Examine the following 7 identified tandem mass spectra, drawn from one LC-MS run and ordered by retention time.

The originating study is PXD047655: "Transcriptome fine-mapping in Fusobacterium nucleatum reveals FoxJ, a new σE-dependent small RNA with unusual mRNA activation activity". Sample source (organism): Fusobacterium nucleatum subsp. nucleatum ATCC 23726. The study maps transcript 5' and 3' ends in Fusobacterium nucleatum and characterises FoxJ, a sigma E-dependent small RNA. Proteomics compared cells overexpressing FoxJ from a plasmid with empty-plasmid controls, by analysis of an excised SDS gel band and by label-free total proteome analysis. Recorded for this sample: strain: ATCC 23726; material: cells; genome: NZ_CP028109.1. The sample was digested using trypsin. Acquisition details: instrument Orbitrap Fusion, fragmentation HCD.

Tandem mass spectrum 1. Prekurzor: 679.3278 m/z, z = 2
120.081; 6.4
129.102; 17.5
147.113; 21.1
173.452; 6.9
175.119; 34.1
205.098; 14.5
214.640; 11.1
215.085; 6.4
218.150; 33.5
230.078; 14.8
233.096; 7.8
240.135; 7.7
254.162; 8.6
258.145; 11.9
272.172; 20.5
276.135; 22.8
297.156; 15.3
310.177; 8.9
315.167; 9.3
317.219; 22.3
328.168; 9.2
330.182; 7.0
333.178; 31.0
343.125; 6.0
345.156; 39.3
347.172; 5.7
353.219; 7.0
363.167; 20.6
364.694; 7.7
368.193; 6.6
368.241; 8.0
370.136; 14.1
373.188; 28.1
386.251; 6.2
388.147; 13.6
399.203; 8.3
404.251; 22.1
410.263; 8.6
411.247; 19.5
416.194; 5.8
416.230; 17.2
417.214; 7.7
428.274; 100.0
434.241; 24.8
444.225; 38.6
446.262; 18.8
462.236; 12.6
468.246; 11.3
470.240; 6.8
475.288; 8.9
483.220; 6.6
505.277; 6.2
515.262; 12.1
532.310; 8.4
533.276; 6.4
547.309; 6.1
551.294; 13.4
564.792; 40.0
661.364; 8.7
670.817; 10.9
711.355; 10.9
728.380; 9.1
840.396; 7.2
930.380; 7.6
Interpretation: NDGTLEGGADPRR
Reliability: 90%
Other contenders: nothing close
Mods: none; Theoretical neutral mass: 1356.6382 Da; Error: +2.1 ppm; Precursor neutral mass: 1356.641 Da; Residues the ladder does not order: N1-D2, G3-T4, L5-E6, G7-D10, P11-R12
Identified fragments: 175.119 [y1], 428.274 [y3], 728.380 [y7], 364.694 [y7++], 564.792 [y11++], 230.078 [b2], 388.147 [b4], 930.380 [b10], 410.263 [y3-H2O], 411.247 [y3-NH3], 711.355 [y7-NH3], 840.396 [y8-NH3], 370.136 [b4-H2O], 483.220 [b5-H2O], 670.817 [p-NH3++]

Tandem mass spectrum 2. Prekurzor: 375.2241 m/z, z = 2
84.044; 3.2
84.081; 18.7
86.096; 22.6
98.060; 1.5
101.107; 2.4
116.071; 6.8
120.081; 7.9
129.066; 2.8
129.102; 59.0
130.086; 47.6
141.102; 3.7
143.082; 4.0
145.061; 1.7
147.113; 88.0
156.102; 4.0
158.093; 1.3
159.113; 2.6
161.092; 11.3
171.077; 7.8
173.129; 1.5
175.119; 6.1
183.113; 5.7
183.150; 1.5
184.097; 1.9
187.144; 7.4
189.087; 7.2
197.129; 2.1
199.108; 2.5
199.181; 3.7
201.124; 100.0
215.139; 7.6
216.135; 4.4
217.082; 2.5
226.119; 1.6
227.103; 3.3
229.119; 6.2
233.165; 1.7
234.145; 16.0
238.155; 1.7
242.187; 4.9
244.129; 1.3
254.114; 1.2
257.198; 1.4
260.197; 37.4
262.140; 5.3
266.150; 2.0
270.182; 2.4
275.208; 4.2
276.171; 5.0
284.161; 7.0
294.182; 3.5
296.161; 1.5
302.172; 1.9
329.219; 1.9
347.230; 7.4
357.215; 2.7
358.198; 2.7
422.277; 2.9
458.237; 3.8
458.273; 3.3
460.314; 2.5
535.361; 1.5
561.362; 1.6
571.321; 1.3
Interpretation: TSTLLSK
Reliability: 98%
Other contenders: nothing close
Mods: none; Theoretical neutral mass: 748.4331 Da; Error: +0.8 ppm; Precursor neutral mass: 748.434 Da; Residues the ladder does not order: T1-S2
Identified fragments: 147.113 [y1], 234.145 [y2], 347.230 [y3], 460.314 [y4], 561.362 [y5], 189.087 [b2], 129.102 [y1-H2O], 130.086 [y1-NH3], 216.135 [y2-H2O], 329.219 [y3-H2O], 171.077 [b2-H2O], 161.092 [a2], 262.140 [a3], 284.161 [int. STL-H2O], 302.172 [int. STL], 84.081 [imm. K-NH3], 86.096 [imm. L/I], 101.107 [imm. K]

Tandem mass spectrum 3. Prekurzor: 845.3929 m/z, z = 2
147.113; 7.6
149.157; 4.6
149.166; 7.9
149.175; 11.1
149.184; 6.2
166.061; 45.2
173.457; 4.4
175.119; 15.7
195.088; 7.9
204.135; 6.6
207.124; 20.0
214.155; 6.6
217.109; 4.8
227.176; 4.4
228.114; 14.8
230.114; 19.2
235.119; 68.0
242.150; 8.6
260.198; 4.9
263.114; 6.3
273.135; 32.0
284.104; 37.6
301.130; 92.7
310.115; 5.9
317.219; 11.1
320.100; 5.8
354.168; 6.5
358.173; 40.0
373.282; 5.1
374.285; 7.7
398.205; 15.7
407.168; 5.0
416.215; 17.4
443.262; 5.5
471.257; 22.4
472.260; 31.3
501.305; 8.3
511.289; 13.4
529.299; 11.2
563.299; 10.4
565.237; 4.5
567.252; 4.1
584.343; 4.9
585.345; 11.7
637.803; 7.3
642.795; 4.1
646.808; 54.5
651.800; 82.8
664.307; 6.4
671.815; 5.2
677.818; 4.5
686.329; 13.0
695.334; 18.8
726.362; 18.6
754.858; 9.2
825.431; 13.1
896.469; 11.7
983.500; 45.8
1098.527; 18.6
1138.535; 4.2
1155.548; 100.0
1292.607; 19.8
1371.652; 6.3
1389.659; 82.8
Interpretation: YHPHGDSAVYGTMVR
Reliability: 99%
Other contenders: nothing close
Mods: none; Theoretical neutral mass: 1688.7729 Da; Error: -1.0 ppm; Precursor neutral mass: 1688.771 Da; Residues the ladder does not order: Y1-H2, G11-V14
Identified fragments: 175.119 [y1], 563.299 [y5], 726.362 [y6], 825.431 [y7], 896.469 [y8], 983.500 [y9], 1098.527 [y10], 1155.548 [y11], 1292.607 [y12], 646.808 [y12++], 1389.659 [y13], 695.334 [y13++], 301.130 [b2], 637.803 [y12-H2O++], 1371.652 [y13-H2O], 686.329 [y13-H2O++], 754.858 [y14-H2O++], 273.135 [a2], 195.088 [int. HG], 207.124 [int. HP-CO], 235.119 [int. HP], 310.115 [int. HGD], 407.168 [int. PHGD], 565.237 [int. PHGDSA]

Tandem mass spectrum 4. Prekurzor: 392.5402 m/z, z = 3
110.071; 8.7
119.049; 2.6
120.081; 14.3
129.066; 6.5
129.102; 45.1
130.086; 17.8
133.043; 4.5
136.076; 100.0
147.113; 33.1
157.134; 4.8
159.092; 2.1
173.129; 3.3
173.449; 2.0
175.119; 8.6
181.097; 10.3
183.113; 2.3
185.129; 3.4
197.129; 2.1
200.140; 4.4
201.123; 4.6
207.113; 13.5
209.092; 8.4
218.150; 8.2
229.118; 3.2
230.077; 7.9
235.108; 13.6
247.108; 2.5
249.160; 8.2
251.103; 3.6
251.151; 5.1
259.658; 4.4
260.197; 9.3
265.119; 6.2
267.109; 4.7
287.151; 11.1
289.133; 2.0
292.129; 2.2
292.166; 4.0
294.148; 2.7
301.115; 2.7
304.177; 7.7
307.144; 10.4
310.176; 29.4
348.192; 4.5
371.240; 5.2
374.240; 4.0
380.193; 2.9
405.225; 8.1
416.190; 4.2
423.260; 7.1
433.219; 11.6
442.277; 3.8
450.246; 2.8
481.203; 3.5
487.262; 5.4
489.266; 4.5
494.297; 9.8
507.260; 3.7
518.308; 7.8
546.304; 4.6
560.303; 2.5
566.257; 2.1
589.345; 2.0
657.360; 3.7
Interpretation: [-17.0265]-QPGVLHEVDAK
Reliability: 90%
Other contenders: nothing close
Mods: cyclisation to pyroglutamate on the N-terminus; Theoretical neutral mass: 1174.5982 Da; Error: +0.5 ppm; Precursor neutral mass: 1174.599 Da; Residues the ladder does not order: Q1-P2, G3-D9
Identified fragments: 147.113 [y1], 218.150 [y2], 209.092 [b2], 129.102 [y1-H2O], 130.086 [y1-NH3], 200.140 [y2-H2O], 201.123 [y2-NH3], 181.097 [a2], 110.071 [imm. H]

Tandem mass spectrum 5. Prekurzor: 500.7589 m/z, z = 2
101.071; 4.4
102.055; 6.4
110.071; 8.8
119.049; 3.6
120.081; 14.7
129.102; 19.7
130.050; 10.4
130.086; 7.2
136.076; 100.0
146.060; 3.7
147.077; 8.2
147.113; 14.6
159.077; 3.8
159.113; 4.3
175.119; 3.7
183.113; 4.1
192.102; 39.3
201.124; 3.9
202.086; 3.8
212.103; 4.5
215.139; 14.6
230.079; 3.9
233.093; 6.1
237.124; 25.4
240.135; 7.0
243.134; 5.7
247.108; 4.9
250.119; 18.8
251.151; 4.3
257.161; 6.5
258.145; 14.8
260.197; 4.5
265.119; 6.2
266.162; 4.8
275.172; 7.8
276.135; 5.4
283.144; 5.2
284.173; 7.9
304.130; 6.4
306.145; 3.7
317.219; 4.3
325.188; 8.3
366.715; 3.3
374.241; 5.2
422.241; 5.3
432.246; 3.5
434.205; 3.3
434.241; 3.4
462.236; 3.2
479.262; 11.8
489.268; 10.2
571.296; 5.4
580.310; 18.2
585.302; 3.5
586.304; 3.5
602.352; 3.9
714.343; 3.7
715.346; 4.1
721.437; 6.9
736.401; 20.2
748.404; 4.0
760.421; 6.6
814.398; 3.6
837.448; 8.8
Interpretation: YTGVTGFQK
Reliability: 99%
Other contenders: nothing close
Mods: none; Theoretical neutral mass: 999.5025 Da; Error: +0.7 ppm; Precursor neutral mass: 999.503 Da; Residues the ladder does not order: G3-V4
Identified fragments: 147.113 [y1], 275.172 [y2], 422.241 [y3], 479.262 [y4], 240.135 [y4++], 580.310 [y5], 736.401 [y7], 837.448 [y8], 265.119 [b2], 129.102 [y1-H2O], 130.086 [y1-NH3], 257.161 [y2-H2O], 258.145 [y2-NH3], 462.236 [y4-NH3], 247.108 [b2-H2O], 304.130 [b3-H2O], 237.124 [a2], 159.077 [int. TG], 183.113 [int. VT-H2O], 201.124 [int. VT], 276.135 [int. FQ], 306.145 [int. TGF], 434.205 [int. TGFQ], 101.071 [imm. Q], 120.081 [imm. F], 136.076 [imm. Y]

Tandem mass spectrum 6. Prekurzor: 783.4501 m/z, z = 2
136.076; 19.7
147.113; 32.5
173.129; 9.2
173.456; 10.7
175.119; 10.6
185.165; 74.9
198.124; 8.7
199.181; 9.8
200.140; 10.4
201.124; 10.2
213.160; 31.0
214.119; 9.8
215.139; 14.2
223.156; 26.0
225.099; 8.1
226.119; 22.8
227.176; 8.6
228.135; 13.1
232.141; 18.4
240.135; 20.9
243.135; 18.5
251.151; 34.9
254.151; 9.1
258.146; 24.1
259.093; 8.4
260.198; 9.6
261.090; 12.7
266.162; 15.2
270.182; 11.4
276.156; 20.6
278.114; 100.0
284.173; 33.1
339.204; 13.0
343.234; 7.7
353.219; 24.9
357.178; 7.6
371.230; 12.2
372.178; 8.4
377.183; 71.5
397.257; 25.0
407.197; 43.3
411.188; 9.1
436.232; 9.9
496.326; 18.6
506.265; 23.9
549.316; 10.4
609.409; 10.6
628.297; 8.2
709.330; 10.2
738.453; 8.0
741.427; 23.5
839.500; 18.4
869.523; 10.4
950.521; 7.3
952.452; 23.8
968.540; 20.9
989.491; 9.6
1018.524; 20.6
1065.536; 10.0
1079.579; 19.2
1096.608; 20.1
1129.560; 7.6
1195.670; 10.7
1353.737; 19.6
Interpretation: VIGTVQETEIVLHK
Reliability: 99%
Other contenders: nothing close
Mods: none; Theoretical neutral mass: 1564.8825 Da; Error: +2.0 ppm; Precursor neutral mass: 1564.886 Da; Residues the ladder does not order: V1-I2
Identified fragments: 147.113 [y1], 284.173 [y2], 397.257 [y3], 496.326 [y4], 609.409 [y5], 738.453 [y6], 839.500 [y7], 968.540 [y8], 1096.608 [y9], 1195.670 [y10], 1353.737 [y12], 213.160 [b2], 270.182 [b3], 371.230 [b4], 266.162 [y2-H2O], 1079.579 [y9-NH3], 353.219 [b4-H2O], 185.165 [a2], 343.234 [a4], 240.135 [int. GTV-H2O], 258.146 [int. GTV], 357.178 [int. VQE]

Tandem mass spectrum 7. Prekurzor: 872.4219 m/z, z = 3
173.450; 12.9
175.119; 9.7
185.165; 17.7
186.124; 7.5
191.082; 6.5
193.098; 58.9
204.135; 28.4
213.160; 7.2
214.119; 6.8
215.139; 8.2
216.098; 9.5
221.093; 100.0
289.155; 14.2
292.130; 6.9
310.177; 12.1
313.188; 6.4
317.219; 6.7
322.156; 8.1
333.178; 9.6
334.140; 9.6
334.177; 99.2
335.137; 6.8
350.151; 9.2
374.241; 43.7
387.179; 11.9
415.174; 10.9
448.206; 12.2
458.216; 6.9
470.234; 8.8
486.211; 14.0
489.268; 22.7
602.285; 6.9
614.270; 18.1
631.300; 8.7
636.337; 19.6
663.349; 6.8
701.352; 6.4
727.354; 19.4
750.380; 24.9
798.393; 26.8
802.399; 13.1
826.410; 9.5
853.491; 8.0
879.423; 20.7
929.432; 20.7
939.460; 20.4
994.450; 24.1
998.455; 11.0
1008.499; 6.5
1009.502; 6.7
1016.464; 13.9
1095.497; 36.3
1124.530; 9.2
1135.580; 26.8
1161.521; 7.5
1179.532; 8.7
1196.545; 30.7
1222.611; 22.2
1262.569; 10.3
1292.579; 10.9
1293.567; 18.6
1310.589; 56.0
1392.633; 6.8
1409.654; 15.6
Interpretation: YGGHAQLAMSYTISPVHTVEYYK
Reliability: 99%
Other contenders: nothing close
Mods: none; Theoretical neutral mass: 2614.2526 Da; Error: -3.3 ppm; Precursor neutral mass: 2614.244 Da; Residues the ladder does not order: Y1-G2, G3-H4, T12-I13, P15-V16, E20-Y21, Y22-K23
Identified fragments: 310.177 [y2], 602.285 [y4], 701.352 [y5], 802.399 [y6], 939.460 [y7], 470.234 [y7++], 1135.580 [y9], 1222.611 [y10], 221.093 [b2], 415.174 [b4], 486.211 [b5], 614.270 [b6], 727.354 [b7], 798.393 [b8], 929.432 [b9], 1016.464 [b10], 1179.532 [b11], 998.455 [b10-H2O], 1161.521 [b11-H2O], 1262.569 [b12-H2O], 193.098 [a2], 387.179 [a4], 458.216 [a5], 313.188 [int. AQL], 663.349 [int. PVHTVE]
Likely interfering peptide: GYLVNTTDENFDGLGK/2 at m/z 871.92, with 204.135 [y2], 317.219 [y3], 334.177 [b3], 374.241 [y4], 489.268 [y5], 636.337 [y6], 750.380 [y7], 879.423 [y8], 994.450 [y9], 1095.497 [y10], 1196.545 [y11], 1310.589 [y12], 1409.654 [y13]